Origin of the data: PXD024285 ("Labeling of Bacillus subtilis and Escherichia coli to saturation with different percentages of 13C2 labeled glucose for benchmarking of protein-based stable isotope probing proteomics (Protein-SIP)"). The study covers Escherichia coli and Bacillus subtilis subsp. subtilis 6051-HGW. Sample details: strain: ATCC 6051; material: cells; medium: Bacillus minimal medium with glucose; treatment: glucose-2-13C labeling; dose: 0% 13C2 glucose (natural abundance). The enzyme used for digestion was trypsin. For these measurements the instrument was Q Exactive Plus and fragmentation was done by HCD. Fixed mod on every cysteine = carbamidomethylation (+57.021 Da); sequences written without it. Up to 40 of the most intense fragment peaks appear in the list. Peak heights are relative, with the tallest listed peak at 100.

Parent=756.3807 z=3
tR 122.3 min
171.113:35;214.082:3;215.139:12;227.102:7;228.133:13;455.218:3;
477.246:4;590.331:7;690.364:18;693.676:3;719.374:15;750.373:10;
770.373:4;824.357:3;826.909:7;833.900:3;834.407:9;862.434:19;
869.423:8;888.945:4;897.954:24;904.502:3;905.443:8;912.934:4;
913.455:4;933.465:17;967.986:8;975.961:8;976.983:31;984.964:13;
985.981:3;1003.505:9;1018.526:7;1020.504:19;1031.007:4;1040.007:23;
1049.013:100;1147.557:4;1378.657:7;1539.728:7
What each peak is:
477.246  y4
590.331  y5
719.374  y6
834.407  y7
905.443  y8
1018.526  y9
1539.728  y14
770.373  y14++
826.909  y15++
862.434  y16++
897.954  y17++
933.465  y18++
976.983  y19++
1020.504  y20++
1049.013  y21++
171.113  b2
228.133  b3
888.945  y17-H2O++
967.986  y19-H2O++
1040.007  y21-H2O++
455.218  b6-H2O
750.373  precursor-H2O+++
Peptide candidates:
  GLGSSAAAIVAAIELADELCGLK with a calcium ion in place of two protons (+37.947 Da) (unlocalised) [probable, 90%]
From protein: Homoserine kinase (thrB, P04948)
Position in protein: 95-117
Taxon: Bacillus subtilis